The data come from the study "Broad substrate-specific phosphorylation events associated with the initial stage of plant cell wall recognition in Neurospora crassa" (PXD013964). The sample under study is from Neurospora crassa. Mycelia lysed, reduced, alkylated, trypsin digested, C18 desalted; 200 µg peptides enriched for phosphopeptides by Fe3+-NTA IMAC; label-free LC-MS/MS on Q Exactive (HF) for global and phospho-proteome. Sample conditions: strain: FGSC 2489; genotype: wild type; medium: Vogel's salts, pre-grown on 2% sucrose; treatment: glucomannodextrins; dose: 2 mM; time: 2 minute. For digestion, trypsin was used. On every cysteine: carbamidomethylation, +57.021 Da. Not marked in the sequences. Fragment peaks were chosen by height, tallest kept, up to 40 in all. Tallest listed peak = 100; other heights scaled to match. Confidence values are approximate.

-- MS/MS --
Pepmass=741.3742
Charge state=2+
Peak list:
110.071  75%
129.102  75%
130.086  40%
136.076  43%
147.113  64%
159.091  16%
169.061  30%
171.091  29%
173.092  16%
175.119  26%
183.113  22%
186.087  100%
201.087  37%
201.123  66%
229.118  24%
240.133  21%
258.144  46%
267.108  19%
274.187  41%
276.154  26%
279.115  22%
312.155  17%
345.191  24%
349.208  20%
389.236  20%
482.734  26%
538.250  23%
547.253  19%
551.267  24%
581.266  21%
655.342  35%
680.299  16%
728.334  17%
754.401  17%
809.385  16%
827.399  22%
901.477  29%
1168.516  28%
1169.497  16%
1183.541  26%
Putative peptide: EVTNHFVHELEK
Match confidence: secure
Modifications: none | Elemental formula: C66H100N18O21 | Monoisotopic mass: 1480.7310 Da | Explained intensity: 56% | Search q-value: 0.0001 | From protein: Phosphotransferase (emp-1, V5IP98) | Precursor neutral mass: 1480.734 Da | Order not fixed by the main ion series: E1-V2, T3-H5
Assigned peaks:
| m/z | ion |
|---|---|
| 147.113 | y1 |
| 276.154 | y2 |
| 389.236 | y3 |
| 655.342 | y5 |
| 754.401 | y6 |
| 901.477 | y7 |
| 229.118 | b2 |
| 581.266 | b5 |
| 728.334 | b6 |
| 827.399 | b7 |
| 482.734 | b8++ |
| 547.253 | b9++ |
| 129.102 | y1-H2O |
| 130.086 | y1-NH3 |
| 258.144 | y2-H2O |
| 312.155 | b3-H2O |
| 809.385 | b7-H2O |
| 538.250 | b9-H2O++ |
| 201.123 | a2 |
| 267.108 | HE internal |
| 110.071 | imm H |